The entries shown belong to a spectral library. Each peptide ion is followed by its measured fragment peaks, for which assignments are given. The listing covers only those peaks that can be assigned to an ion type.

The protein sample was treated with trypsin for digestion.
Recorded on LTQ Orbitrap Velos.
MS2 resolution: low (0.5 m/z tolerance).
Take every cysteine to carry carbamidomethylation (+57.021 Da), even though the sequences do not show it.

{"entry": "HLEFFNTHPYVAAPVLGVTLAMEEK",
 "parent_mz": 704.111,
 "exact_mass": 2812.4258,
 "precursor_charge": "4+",
 "msms": [[405.16,19,"y3"],[536.22,52,"y4"],[607.26,74,"y5"],[608.25,19,"y5 M+1"],[632.05,74,"b17^3+"],[720.35,44,"y6"],[721.33,25,"y6 M+1"],[764.62,42,"y15^2+ or b13^2+"],[821.42,55,"y7"],[862.57,100,"b15^2+"],[889.39,18,"b7"],[919.16,37,"b16^2+"],[947.61,87,"b17^2+"],[977.42,41,"y9"],[978.57,26,"y9 M+1"]]}
Conf.: confident, 99%

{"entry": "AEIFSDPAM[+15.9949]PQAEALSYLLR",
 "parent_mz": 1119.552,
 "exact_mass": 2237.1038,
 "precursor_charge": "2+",
 "msms": [[564.32,5,"y4"],[645.30,5,"b6-H2O"],[651.41,13,"y5"],[652.39,4,"y5 M+1"],[663.29,9,"b6"],[664.31,3,"b6 M+1"],[764.48,8,"y6"],[788.62,12,"y14^2+"],[813.47,4,"b8-H2O"],[831.27,9,"b8"],[832.36,3,"b8 M+1"],[835.45,10,"y7"],[960.40,8,"b9-H2O"],[961.51,4,"b9-H2O M+1"],[964.63,8,"y8"],[965.54,4,"y8 M+1"],[978.39,53,"b9"],[979.41,20,"b9 M+1"],[1019.79,8,"y18^2+"],[1035.45,11,"y9"],[1036.49,4,"y9 M+1"],[1203.49,3,"b11"],[1260.66,100,"y11"],[1261.66,59,"y11 M+1"],[1274.63,5,"b12"],[1275.49,3,"b12 M+1"],[1403.55,5,"b13"],[1407.79,9,"y12"],[1408.68,7,"y12 M+1"],[1457.66,4,"b14-NH3"],[1575.77,35,"y14"],[1576.86,32,"y14 M+1"],[1587.64,5,"b15"],[1588.70,4,"b15 M+1"],[1674.68,3,"b16"],[1777.89,4,"y16"],[1837.76,3,"b17"]]}
Conf.: confident, 99%

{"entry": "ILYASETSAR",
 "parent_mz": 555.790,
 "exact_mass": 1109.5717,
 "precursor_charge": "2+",
 "msms": [[199.16,16,"a2"],[227.12,23,"b2"],[246.14,3,"y2"],[333.23,5,"y3"],[390.27,13,"b3"],[391.27,3,"b3 M+1"],[434.30,14,"y4"],[435.28,3,"y4 M+1"],[442.83,23,"y8^2+"],[461.36,15,"b4"],[462.43,5,"b4 M+1"],[546.61,69,"parent-H2O^2+"],[563.30,11,"y5"],[564.32,3,"y5 M+1"],[650.35,38,"y6"],[651.37,9,"y6 M+1"],[659.41,3,"b6-H2O"],[677.40,6,"b6"],[721.37,32,"y7"],[722.39,9,"y7 M+1"],[778.46,3,"b7"],[866.40,7,"y8-H2O"],[884.43,100,"y8"],[885.41,37,"y8 M+1"],[997.54,3,"y9"]]}
Conf.: confident, 99%

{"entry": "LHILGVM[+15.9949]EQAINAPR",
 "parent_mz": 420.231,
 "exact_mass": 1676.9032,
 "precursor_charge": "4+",
 "msms": [[272.16,8,"y2"],[343.24,11,"y3"],[457.28,96,"y4"],[458.27,19,"y4 M+1"],[534.44,4,"b5"],[554.94,100,"b10^2+"],[611.51,12,"b11^2+"],[633.41,7,"b6"],[634.41,4,"b6 M+1"]]}
Conf.: confident, 99%